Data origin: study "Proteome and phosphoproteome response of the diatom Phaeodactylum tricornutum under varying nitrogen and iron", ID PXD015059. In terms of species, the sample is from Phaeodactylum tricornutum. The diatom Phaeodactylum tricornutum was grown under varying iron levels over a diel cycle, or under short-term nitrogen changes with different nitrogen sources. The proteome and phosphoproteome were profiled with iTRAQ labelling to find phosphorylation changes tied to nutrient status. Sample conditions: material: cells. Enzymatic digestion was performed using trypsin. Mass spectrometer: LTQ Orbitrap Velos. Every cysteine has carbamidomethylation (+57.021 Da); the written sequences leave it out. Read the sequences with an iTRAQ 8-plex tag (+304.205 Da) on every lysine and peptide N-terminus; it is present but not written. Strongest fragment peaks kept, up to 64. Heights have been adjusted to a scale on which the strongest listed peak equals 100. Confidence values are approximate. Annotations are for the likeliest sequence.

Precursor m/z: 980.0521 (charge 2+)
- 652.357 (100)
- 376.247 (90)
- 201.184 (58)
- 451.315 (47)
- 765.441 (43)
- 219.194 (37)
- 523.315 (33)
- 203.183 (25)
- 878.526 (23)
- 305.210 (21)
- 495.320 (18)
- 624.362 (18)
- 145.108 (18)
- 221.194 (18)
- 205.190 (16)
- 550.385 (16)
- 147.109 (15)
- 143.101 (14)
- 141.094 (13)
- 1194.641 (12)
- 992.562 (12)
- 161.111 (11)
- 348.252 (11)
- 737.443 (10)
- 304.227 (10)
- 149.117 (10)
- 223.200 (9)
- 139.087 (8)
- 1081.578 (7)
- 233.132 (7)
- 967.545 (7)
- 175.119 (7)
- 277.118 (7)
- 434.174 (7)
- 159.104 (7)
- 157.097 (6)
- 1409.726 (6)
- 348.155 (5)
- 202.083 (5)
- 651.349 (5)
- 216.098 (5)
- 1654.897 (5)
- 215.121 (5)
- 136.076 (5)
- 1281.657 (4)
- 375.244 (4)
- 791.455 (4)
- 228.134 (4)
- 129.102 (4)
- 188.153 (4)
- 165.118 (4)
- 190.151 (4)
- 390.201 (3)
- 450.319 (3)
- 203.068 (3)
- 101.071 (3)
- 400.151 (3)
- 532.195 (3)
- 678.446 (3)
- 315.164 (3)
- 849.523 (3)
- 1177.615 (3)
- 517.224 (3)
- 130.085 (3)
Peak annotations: 101.071 [Imm-Q]; 202.083 [int(NS)]; 216.098 [int(SQ)]; 228.134 [int(LN)]; 277.118 [int(FE)]; 305.210 [intact tag]; 315.164 [int(LNS)]; 348.252 [a1]; 376.247 [b1]; 390.201 [int(FEI)]; 451.315 [y1]; 495.320 [a2]; 523.315 [b2]; 550.385 [y2]; 624.362 [a3]; 652.357 [b3]; 678.446 [y3]; 737.443 [a4]; 765.441 [b4]; 878.526 [b5]; 967.545 [y6]; 992.562 [b6]; 1081.578 [y7]; 1177.615 [b8-17]; 1194.641 [b8]; 1281.657 [b9]; 1409.726 [b10]
Sequence: AFEILNSDSQVK
Match confidence: 99%
Alternative assignments: -
Modified residues: only the fixed ones; Formula: C73[13C]14H143N21[15N]2O27; Calculated mass: 1958.0934 Da; Error: -1.9 ppm; Explained intensity: 59%; Cleavages seen: 10 of 11; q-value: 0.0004; Source protein: Succinate--CoA ligase [ADP-forming] subunit beta, mitochondrial (PHATRDRAFT_26921, B7FXA2); Location: 339-350; Organism: Phaeodactylum tricornutum; Precursor neutral mass: 1958.090 Da